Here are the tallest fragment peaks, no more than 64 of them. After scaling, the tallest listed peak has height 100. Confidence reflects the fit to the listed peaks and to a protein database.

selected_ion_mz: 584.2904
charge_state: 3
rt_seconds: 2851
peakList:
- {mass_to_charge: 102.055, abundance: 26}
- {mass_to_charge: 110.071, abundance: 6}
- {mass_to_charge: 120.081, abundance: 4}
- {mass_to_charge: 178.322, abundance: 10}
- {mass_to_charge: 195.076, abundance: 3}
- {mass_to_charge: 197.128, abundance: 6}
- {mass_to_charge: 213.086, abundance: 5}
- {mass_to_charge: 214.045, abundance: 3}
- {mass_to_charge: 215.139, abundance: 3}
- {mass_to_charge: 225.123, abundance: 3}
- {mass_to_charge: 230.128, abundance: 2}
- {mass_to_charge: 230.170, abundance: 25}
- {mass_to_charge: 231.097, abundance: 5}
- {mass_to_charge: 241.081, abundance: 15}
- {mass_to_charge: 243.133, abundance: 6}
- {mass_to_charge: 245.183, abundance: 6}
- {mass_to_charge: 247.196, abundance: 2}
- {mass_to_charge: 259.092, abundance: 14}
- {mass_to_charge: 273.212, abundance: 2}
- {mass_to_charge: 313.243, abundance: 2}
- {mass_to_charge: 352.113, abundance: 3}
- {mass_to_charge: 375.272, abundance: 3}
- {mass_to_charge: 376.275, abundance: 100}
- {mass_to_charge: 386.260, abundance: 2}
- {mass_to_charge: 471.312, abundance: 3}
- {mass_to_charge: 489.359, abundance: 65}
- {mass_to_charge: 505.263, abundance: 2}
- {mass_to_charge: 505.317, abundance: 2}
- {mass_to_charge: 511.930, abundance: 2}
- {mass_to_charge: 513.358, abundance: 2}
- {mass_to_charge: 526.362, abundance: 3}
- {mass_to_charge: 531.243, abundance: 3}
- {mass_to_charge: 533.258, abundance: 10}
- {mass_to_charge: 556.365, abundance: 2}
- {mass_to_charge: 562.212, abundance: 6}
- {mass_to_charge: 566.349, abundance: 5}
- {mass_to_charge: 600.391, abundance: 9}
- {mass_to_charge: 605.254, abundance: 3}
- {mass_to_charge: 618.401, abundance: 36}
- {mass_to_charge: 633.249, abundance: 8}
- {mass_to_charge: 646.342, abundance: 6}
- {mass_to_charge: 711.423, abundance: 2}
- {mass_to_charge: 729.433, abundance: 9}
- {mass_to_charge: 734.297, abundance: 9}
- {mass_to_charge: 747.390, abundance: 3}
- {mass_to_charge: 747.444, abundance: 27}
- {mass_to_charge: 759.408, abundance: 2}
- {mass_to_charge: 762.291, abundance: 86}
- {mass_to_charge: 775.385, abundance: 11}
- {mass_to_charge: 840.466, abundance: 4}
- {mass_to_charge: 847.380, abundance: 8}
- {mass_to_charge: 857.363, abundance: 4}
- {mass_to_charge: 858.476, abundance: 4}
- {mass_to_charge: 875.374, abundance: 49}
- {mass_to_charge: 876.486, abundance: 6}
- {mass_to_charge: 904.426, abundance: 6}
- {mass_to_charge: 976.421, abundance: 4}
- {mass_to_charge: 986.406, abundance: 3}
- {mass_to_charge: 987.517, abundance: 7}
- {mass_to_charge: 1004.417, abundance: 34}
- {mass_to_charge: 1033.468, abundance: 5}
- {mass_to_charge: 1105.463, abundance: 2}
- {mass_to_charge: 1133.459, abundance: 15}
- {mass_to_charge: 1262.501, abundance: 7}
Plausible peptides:
* [TMT6plex]-VFC[Trioxidation]M[Oxidation]TEEELK[TMT6plex] | 0.85
Chemical formula: C69[13C]8H125N13[15N]2O26S2
Calculated mass: 1749.8571 Da
Share of listed intensity explained: 65%
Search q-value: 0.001
Taxon: Mus musculus
Observed mass: 1749.849 Da
Stretches of unproven order: V1-T5
Fragment assignments:
Imm-E 102.055
Imm-F 120.081
TE-H2O internal 213.086
EL-CO internal 215.139
EL-H2O internal 225.123
cleaved tag 230.170
TE internal 231.097
EE-H2O internal 241.081
EL internal 243.133
y(2)++ 245.183
EE internal 259.092
y(1)+ 376.275
y(2)+ 489.359
y(3)-H2O+ 600.391
y(3)+ 618.401
y(4)-H2O+ 729.433
y(4)+ 747.444
y(5)-H2O+ 858.476
b(5)+ 875.374
y(5)+ 876.486
b(6)-H2O+ 986.406
b(6)+ 1004.417
b(7)+ 1133.459
b(8)+ 1262.501

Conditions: organism=Mus musculus. Experimental condition: strain: C57BL/6J; material: quadriceps muscle; extract: TiO2 phosphopeptide enrichment (acetyl-lysine flow-through); sex: female; mixed groups: young, aged, aged + Corylin, pooled reference. Proteins were proteolysed with trypsin. Instrument for these spectra: Orbitrap Fusion Lumos.